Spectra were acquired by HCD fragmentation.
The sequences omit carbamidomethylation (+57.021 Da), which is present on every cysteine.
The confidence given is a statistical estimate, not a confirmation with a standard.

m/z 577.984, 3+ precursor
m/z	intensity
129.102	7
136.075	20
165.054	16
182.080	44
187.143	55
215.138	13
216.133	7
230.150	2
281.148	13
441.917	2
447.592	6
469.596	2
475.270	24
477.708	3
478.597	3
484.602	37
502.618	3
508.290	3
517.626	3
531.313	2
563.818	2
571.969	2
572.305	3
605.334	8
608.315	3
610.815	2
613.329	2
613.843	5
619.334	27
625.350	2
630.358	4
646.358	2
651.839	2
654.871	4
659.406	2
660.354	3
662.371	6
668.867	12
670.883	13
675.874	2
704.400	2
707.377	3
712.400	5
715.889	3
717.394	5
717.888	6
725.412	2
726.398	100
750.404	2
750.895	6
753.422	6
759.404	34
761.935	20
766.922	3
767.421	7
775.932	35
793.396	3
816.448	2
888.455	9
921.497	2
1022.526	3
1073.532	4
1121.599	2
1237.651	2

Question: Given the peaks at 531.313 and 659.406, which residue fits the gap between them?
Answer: Delta = 128.093; match: lysine (K) (residue mass 128.095).

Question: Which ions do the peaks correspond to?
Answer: immonium Y at 136.075, y1 at 182.080, a2 at 187.143, b2 at 215.138, int(SK) at 216.133, int(KT) at 230.150, y2 at 281.148, b5 at 531.313, precursor-NH3^3 at 572.305, b11-NH3^2 at 605.334, int(PREPQ) at 608.315, b11^2 at 613.843, y11^2 at 651.839, b6 at 659.406, b12^2 at 662.371, y12-NH3^2 at 707.377, y12^2 at 715.889, b13-H2O^2 at 717.394, b13-NH3^2 at 717.888, b13^2 at 726.398, y13-H2O^2 at 750.404, y13-NH3^2 at 750.895, y13^2 at 759.404, b14-H2O^2 at 766.922, b14-NH3^2 at 767.421, b14^2 at 775.932, y7 at 888.455, y9 at 1073.532

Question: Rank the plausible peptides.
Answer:
- TISKTKGQPREPQVY 99%

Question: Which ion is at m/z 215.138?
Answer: The ion at m/z 215.138 is b2, corresponding to the first 2 residues (TI), charge 1+.

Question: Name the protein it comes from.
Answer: Immunoglobulin heavy constant gamma 2 (IGHG2, P01859), residues 214 to 228; the same sequence is also encoded elsewhere (other genes: 1).

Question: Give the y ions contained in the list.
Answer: y1, y2, y7, y9, y11, y12 and y13.

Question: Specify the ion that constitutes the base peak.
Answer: The ion observed at m/z 726.398 is b13^2. It represents the first 13 residues (TISKTKGQPREPQ), charge 2+.